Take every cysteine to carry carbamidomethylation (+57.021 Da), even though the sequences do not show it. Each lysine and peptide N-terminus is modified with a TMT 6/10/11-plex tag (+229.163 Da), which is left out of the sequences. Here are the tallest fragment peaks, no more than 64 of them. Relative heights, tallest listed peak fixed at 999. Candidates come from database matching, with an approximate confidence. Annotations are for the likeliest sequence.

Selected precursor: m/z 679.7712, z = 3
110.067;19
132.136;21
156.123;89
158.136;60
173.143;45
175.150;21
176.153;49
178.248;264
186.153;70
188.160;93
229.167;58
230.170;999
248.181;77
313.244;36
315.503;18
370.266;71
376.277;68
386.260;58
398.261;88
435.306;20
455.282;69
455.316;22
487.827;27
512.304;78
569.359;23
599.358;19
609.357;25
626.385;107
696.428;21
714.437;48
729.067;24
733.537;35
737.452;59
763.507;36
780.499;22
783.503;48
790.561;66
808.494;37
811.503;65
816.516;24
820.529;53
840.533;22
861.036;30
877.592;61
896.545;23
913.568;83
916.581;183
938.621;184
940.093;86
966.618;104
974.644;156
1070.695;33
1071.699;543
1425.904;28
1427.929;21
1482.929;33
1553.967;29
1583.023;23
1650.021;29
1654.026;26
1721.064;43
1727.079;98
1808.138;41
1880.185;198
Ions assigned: y1 376.277, y2 733.537, y3 790.561, y4 877.592, y5 974.644, y5++ 487.827, y6 1071.699, y8++ 763.507, y9 1583.023, y10++ 820.529, b2 398.261, b3 455.282, b4 512.304, b5 609.357, b6 966.618, y9-NH3++ 783.503, a2 370.266, a6 938.621, internal GGPK 569.359, internal PPSGK 696.428, intact tag 230.170
Assignment: PAGGPKPPSGKK
Certainty: 0.99
Modifications: only the fixed ones | Precursor error: +0.0 ppm | Matched intensity: 53% | Bond coverage: 10 of 11 | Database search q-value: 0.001 | Protein: T-complex protein 1 subunit theta (CCT8, P50990) | Protein positions: 529-540 | Residues the ladder does not order: P1-A2

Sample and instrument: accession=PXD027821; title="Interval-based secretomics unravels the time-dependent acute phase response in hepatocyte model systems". Organism(s): Homo sapiens. Recorded for this sample: material: secretome (cell culture supernatant). Digestion enzyme: trypsin. Note that the instrument was Q Exactive.